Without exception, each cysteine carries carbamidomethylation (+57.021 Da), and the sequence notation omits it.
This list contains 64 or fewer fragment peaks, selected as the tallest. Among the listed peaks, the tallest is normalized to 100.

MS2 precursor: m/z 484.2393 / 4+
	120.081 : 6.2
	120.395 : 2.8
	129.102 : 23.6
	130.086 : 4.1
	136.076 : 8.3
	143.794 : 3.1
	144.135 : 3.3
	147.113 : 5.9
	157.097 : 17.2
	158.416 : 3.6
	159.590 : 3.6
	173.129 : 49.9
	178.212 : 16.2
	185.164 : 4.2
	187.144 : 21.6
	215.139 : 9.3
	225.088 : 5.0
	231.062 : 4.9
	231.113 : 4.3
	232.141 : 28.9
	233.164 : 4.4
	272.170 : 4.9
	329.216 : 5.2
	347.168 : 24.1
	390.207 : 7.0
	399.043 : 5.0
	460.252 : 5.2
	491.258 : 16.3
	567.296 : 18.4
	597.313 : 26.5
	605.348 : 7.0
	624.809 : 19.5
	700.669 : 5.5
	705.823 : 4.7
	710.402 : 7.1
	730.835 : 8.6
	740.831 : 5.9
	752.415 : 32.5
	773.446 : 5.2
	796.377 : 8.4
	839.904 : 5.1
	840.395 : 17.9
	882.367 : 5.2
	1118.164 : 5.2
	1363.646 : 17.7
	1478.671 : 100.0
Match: VGVSIDDDGTQHIHIN[Deamidated]GR
Estimated confidence: 99%
Alternative assignments: n/a
PTMs: deamidation on N16 | Chemical formula: C80H128N26O30 | Theoretical neutral mass: 1932.9290 Da | Mass error: -0.5 ppm | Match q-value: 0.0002 | Organism: Trichoplusia ni | Neutral mass: 1932.928 Da
Labelled peaks:
a2	129.10
b2	157.10
int. DD	231.06
y2	232.14
y3	347.17
y4	460.25
y10++	567.30
y5	597.31
y11++	624.81
y6	710.40
y13-H2O++	730.84
y14++	796.38
y15++	839.90
y12	1363.65
y13	1478.67

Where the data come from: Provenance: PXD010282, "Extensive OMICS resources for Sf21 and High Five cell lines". Organisms in this study: Spodoptera frugiperda and Trichoplusia ni. The digesting enzyme was trypsin. Processing: isotope clusters collapsed and converted to charge 1; other peaks left as measured.